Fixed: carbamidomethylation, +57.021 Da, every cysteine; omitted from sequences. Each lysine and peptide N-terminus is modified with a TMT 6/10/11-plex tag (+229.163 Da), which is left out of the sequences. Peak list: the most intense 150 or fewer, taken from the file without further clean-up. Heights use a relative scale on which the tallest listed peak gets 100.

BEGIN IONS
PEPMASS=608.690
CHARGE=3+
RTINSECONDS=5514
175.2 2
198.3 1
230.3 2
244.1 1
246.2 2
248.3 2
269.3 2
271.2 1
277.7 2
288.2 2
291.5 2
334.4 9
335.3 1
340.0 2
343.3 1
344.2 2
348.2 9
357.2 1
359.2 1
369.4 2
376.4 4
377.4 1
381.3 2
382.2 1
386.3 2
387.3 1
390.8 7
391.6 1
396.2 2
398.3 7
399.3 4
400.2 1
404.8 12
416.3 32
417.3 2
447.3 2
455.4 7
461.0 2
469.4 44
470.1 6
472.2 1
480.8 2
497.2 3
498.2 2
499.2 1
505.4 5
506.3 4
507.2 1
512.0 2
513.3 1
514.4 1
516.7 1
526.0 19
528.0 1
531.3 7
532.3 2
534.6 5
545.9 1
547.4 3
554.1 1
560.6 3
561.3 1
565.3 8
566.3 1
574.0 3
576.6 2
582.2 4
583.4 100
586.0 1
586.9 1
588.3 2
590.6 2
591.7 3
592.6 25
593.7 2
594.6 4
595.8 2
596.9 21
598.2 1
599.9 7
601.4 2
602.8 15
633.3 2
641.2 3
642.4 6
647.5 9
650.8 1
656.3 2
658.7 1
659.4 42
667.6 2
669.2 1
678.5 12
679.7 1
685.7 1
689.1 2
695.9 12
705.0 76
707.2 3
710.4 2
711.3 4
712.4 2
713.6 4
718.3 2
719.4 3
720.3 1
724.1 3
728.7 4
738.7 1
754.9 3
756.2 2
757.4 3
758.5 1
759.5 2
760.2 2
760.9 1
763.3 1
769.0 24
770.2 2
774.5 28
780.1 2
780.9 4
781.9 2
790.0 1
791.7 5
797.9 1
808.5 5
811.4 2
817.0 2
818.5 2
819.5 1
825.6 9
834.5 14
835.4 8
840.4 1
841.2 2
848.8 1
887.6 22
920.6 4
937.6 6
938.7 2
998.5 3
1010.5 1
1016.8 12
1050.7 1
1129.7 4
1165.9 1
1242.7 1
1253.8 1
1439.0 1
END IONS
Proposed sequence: RPVLIELDQDQIR
Confidence in the match: 99%
Calculated monoisotopic mass: 1823.0468 Da; Bonds covered: 10 of 12; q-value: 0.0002; Protein match: Auxin transport protein BIG (PAPYR_8637, A0ABQ8UET3); Residues the ladder does not order: P2-L4
Ion assignments: {"175.2": "y1+", "348.2": "b4++", "386.3": "b1+", "404.8": "b5++", "416.3": "y3+", "417.3": "y3+ 13C", "455.4": "a2+", "469.4": "b6++", "526.0": "b7++", "531.3": "y4+", "532.3": "y4+ 13C", "583.4": "b8++", "602.8": "prec-H2O+++", "647.5": "b9++", "659.4": "y5+", "678.5": "b4-NH3+", "695.9": "b4+ or b10-H2O++", "705.0": "b10++", "769.0": "b11++", "774.5": "y6+", "791.7": "b5-NH3+", "825.6": "b12++", "887.6": "y7+", "1016.8": "y8+", "1129.7": "y9+"}

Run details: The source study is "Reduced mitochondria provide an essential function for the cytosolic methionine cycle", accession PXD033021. The specimen is from Paratrimastix pyriformis. Conditions of this sample: material: cells; tmt channels: differential centrifugation subcellular fractions (LOPIT). The proteins had been digested by trypsin. Fragment spectra were generated by CID and measured on Orbitrap Fusion. Fragment masses are of low resolution, good to about 0.5 m/z.